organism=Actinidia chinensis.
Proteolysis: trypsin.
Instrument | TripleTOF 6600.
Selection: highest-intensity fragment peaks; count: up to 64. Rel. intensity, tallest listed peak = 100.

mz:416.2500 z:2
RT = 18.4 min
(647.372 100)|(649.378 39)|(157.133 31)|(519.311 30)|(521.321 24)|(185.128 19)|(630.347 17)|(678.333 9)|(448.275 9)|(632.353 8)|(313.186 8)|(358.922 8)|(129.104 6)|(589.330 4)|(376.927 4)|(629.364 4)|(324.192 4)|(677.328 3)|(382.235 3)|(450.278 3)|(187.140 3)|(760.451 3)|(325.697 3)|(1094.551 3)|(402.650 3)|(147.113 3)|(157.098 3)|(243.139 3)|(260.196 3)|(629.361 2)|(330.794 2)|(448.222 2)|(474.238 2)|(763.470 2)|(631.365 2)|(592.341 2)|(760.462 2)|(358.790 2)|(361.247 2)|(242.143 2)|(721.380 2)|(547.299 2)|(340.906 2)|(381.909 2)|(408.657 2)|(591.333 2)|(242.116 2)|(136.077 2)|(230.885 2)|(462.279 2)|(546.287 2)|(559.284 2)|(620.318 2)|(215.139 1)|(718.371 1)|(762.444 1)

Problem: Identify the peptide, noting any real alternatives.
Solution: ALQASTLK (confidence 99%)

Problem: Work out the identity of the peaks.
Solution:
129.10  y1-H2O
147.11  y1
157.13  a2
185.13  b2
215.14  TL internal
260.20  y2
313.19  b3
324.19  y6++
361.25  y3
448.28  y4
519.31  y5
629.36  y6-H2O
630.35  y6-NH3
647.37  y6
760.46  y7